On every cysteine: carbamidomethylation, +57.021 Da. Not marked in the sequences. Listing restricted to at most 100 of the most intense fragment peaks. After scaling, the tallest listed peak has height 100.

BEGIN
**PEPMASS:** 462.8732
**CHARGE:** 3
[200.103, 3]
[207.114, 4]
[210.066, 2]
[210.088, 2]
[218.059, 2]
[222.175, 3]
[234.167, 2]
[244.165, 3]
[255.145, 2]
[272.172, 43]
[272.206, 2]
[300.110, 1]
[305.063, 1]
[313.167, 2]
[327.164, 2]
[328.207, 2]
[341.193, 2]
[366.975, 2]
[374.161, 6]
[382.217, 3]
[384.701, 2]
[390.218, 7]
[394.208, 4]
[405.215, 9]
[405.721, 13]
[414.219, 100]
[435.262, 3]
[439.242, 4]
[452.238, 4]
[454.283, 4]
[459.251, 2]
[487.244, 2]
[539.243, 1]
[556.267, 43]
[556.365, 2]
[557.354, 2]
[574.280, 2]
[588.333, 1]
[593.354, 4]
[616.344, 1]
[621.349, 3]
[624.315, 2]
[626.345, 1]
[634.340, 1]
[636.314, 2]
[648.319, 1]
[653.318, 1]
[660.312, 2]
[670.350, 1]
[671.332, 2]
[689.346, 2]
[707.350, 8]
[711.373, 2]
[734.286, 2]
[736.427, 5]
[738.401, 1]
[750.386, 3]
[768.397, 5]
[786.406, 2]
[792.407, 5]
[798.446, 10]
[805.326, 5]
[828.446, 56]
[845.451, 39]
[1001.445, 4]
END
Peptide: AQGEPVAGHES(+79.97)PK
Reliability: 90%
PTMs: phosphorylation on S11 | Formula: C55H88N17O23P | Mass error: +0.1 ppm | Intensity explained: 7% | Bond coverage: 5 of 12 | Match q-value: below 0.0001 | Taxon: Homo sapiens | Precursor neutral mass: 1385.598 Da | Order not shown by the fragments: A1-Q2, G3-E4, P5-V6, G8-S11, P12-K13
Fragment assignments: 200.10 b2, 244.17 y2, 452.24 y9-H3PO4(2+), 636.31 y6-H3PO4, 653.32 b7, 707.35 y7-H3PO4, 734.29 y6, 805.33 y7, 1001.45 y9

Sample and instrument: The biological source of the sample is Homo sapiens. Proteolysis was carried out with trypsin. Acquired on Q Exactive HF-X. Fragments with a clear isotope pattern were recalculated as singly charged ions.